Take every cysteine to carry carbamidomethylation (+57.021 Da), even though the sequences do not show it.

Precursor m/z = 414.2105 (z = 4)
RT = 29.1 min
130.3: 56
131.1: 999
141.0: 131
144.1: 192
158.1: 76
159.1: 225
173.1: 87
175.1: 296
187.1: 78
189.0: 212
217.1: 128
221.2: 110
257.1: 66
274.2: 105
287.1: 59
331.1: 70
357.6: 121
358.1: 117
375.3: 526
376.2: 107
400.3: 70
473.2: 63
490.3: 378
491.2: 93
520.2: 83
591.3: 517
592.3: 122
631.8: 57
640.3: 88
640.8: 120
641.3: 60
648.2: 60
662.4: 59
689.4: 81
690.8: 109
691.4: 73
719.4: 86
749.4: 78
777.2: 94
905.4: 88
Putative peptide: SADTFRQEKTDTVR
Assignment confidence: 99%
Modifications: none
Cleavages seen: 7 of 13
Protein match: Fibulin-1 (Fbln1, Q08879)
Position in protein: 565-578
Species: Mus musculus
Observed mass: 1652.813 Da
Residues the ladder does not order: S1-A2, D3-E8
Assigned peaks: y1 at 175.1; y2 at 274.2; y3 at 375.3; y4 at 490.3; y5 at 591.3; y6 at 719.4; b2 at 159.1; y1-NH3 at 158.1; y4-NH3 at 473.2; b2-H2O at 141.0; a2 at 131.1; y3-NH3 or b4-NH3 at 358.1; b11 2+ or y10 2+ at 640.3; b12 2+ or y11 2+ at 690.8; y3 M+1 at 376.2; y4 M+1 at 491.2; y5 M+1 at 592.3

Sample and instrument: The biological source of the sample is Mus musculus. Proteolysis was carried out with trypsin. The fragment scans are low resolution (about ±0.5 m/z).